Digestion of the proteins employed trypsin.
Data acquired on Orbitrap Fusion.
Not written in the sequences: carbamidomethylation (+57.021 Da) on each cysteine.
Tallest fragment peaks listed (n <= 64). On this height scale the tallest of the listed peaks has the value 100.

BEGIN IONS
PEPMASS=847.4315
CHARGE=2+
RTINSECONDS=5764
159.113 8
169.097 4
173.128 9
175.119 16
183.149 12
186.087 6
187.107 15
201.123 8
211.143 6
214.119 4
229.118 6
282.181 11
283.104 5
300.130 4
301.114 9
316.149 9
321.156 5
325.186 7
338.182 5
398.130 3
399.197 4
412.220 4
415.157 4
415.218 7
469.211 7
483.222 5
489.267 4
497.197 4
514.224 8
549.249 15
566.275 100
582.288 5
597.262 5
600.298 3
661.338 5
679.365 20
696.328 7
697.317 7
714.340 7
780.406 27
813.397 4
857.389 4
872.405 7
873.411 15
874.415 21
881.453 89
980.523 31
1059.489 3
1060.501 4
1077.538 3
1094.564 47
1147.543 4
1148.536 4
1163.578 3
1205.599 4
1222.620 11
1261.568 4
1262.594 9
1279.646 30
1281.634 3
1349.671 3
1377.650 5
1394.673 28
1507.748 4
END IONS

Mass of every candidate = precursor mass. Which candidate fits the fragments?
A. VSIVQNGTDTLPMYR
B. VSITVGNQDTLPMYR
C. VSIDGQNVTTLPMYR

C fits best.

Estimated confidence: 0.99
Assignments:
159.113,a2
169.097,b2-18
173.128,SI-28 internal
175.119,y1
183.149,LP-28 internal
186.087,GQ internal
187.107,b2
201.123,SI internal
211.143,LP internal
214.119,NV internal
229.118,ID internal
282.181,b3-18
300.130,GQN internal
301.114,DGQ internal
316.149,SID internal
321.156,y2-17
338.182,y2
399.197,GQNV internal
415.157,DGQN internal
415.218,b4
549.249,y4-17
566.275,y4
582.288,b6-18
600.298,b6
679.365,y5
696.328,b7-18
697.317,b7-17
714.340,b7
780.406,y6
881.453,y7
980.523,y8
1077.538,y9-17
1094.564,y9
1205.599,y10-17
1222.620,y10
1279.646,y11
1377.650,y12-17
1394.673,y12
1507.748,y13